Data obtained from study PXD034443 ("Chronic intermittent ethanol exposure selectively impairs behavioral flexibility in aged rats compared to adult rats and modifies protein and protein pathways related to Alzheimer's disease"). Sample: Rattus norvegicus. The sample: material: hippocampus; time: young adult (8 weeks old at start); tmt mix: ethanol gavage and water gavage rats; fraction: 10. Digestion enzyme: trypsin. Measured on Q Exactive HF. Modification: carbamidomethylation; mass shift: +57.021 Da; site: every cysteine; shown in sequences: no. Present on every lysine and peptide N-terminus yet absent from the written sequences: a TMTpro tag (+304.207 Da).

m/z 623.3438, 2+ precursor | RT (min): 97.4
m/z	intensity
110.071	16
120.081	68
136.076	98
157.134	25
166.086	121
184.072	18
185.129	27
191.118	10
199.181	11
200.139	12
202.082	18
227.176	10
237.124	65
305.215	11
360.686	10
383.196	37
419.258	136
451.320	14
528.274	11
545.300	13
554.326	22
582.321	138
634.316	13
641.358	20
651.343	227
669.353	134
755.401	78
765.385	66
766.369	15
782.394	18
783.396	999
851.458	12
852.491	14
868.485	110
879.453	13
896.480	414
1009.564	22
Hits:
1. NYSNLLAF (prob. 0.99)
Modified residues: only the fixed ones
Chemical formula: C52[13C]7H89N11[15N]2O16
Bond coverage: 7 of 7
Source protein: Metaxin-2 (Mtx2, F7FAZ7)
Location: 238-245
Taxon: Rattus norvegicus
Measured neutral mass: 1244.673 Da
Stretches of unproven order: none
Peaks accounted for:
110.071	16	?
120.081	68	immonium F
136.076	98	immonium Y
157.134	25	internal LA-28
166.086	121	y1
184.072	18	internal SN-18
185.129	27	internal LA
191.118	10	?
199.181	11	internal LL-28
200.139	12	?
202.082	18	internal SN
227.176	10	internal LL
237.124	65	y2
305.215	11	whole tag
360.686	10	?
383.196	37	?
419.258	136	b1
451.320	14	?
528.274	11	?
545.300	13	?
554.326	22	a2
582.321	138	b2
634.316	13	?
641.358	20	a3
651.343	227	b3-18
669.353	134	b3
755.401	78	a4
765.385	66	b4-18
766.369	15	b4-17
782.394	18	?
783.396	999	b4
851.458	12	?
852.491	14	?
868.485	110	a5
879.453	13	b5-17
896.480	414	b5
1009.564	22	b6